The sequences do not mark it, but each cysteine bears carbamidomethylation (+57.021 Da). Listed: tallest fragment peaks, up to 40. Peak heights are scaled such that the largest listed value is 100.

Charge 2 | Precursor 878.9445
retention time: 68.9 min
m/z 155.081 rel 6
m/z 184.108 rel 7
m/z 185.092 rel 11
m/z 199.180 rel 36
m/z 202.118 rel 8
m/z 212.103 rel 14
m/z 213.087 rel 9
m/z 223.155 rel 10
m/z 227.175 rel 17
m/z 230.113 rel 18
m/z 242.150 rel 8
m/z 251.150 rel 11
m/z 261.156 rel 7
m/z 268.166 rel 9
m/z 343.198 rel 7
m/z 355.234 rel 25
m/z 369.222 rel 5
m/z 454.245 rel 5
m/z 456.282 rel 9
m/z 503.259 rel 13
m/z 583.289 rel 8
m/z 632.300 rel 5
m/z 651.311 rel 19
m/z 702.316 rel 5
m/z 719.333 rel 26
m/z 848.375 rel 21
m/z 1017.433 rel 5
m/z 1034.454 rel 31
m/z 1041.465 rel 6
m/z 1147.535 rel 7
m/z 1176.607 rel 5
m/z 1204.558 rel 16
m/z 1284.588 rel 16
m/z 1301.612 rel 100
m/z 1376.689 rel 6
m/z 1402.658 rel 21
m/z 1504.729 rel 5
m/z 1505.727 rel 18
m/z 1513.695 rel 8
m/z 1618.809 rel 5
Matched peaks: 155.081 internal PG, 199.180 a2, 202.118 internal QT-CO, 212.103 internal QT-H2O, 227.175 b2, 230.113 internal QT, 242.150 internal IQ, 261.156 y2, 268.166 internal PGL, 343.198 internal IQT, 355.234 b3, 454.245 internal PGLW, 456.282 b4, 503.259 y4, 583.289 internal PGLWE, 632.300 y5, 651.311 y11(2+), 719.333 y6, 848.375 y7, 1017.433 y8-NH3, 1034.454 y8, 1147.535 y9, 1204.558 y10, 1284.588 y11-NH3, 1301.612 y11, 1402.658 y12, 1513.695 y13-NH3
Best hit: IIQTPGLWESENQNK
Assignment confidence: 0.99
PTMs: none
Calculated mass: 1755.8792 Da
Explained intensity: 82%
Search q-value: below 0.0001
Taxon: Homo sapiens

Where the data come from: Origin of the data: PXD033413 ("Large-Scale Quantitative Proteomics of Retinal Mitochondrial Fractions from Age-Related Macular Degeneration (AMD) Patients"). The sample was sourced from Homo sapiens. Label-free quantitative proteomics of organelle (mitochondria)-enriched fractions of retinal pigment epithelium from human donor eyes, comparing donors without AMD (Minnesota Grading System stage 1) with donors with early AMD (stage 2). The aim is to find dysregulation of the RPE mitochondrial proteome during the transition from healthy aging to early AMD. Conditions of this sample: material: retinal pigment epithelium, organelle-enriched fraction; clinical group: no AMD (Minnesota Grading System stage 1). Enzyme: trypsin. Instrument for these spectra: Orbitrap Fusion Lumos.